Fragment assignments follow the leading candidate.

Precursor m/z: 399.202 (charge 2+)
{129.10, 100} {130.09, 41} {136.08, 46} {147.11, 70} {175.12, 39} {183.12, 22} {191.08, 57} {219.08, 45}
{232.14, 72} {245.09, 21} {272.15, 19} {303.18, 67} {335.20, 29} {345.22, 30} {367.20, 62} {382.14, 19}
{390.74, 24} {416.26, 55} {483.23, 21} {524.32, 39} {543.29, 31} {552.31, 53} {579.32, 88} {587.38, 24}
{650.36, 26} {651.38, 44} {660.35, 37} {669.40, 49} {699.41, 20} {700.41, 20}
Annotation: y1 = 175.12; y2 = 232.14; y3 = 303.18; y4 = 416.26; y5 = 579.32; y6 = 650.36; b2 = 219.08; b3 = 382.14; a2 = 191.08; prec-CH4SO²⁺ = 367.20; Imm-Y = 136.08
Possible sequences:
#1 M(+15.99)AYLAGR	almost certain
PTMs: oxidation on M1; Elemental formula: C34H56N10O10S; Monoisotopic mass: 796.3902 Da; Matched intensity: 45%; Precursor neutral mass: 796.389 Da; Order not shown by the fragments: none

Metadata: Experimental condition: material: biological traces on historical clothing; extract: SDS-PAGE single band, trypsin digest. The proteins had been digested by trypsin. MS/MS acquired on Orbitrap Astral.